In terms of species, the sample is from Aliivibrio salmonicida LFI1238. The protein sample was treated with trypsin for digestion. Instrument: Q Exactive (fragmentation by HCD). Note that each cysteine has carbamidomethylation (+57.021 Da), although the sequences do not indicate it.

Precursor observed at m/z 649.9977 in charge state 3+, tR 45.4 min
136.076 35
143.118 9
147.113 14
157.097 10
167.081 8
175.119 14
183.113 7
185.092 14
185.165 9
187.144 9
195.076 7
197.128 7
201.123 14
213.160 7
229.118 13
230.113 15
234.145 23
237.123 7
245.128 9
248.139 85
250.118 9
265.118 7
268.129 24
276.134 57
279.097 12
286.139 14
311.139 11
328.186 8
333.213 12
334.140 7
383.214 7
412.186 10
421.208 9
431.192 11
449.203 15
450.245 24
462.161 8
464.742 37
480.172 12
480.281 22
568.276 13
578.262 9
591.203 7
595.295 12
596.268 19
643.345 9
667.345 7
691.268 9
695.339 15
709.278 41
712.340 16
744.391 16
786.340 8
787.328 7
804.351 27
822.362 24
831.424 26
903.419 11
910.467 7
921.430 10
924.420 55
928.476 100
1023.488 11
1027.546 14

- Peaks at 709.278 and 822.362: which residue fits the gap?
  The difference is 113.084, which corresponds to leucine or isoleucine (L/I), residue mass 113.084.

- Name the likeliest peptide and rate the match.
  - TQGSGYDLVVPSTYFVSK | very strong

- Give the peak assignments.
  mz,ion
928.476,y8
709.278,b7
464.742,y8²⁺
136.076,immonium Y
804.351,b8-H2O
831.424,y7
268.129,int. PST-H2O
822.362,b8
234.145,y2
480.281,y4
596.268,int. PSTYF
744.391,y6
230.113,b2
695.339,int. PSTYFV
449.203,int. GYDL
201.123,int. DL-CO
185.092,int. PS
1027.546,y9
147.113,y1
286.139,int. PST
229.118,int. DL
333.213,y3
279.097,int. YD
431.192,b5
311.139,int. YF
903.419,b9-H2O
412.186,int. TYF
157.097,int. PS-CO
921.430,b9
185.165,int. LV-CO
643.345,y5
691.268,b7-H2O
328.186,int. DLV
167.081,int. PS-H2O
265.118,int. TY
197.128,int. VP
213.160,int. LV
910.467,y8-H2O
237.123,int. TY-CO

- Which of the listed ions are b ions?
  b2, b5, b7, b8 and b9.

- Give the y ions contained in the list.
  y1, y2, y3, y4, y5, y6, y7, y8 and y9.